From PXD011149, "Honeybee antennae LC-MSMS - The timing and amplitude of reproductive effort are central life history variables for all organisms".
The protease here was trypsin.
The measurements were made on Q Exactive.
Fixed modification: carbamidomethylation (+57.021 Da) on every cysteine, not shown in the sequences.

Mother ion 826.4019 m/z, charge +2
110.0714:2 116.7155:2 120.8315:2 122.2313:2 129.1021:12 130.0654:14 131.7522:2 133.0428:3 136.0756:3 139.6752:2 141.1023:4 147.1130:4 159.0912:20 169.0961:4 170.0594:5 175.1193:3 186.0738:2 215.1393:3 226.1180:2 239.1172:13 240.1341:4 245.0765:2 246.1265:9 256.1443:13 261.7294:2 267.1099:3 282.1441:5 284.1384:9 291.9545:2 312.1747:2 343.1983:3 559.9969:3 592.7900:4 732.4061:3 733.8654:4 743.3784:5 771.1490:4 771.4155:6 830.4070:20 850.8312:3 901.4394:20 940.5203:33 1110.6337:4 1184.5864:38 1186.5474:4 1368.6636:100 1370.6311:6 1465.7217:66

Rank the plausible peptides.
WPPSPWASQGGTQPR - 99%

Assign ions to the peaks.
W immonium at 159.0912, y1 at 175.1193, internal-QP at 226.1180, a2 at 256.1443, internal-PPS at 282.1441, b2 at 284.1384, y11²⁺ at 592.7900, y7 at 743.3784, y8 at 830.4070, y9 at 901.4394, y11 at 1184.5864, y13 at 1368.6636, y14 at 1465.7217

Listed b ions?
b2.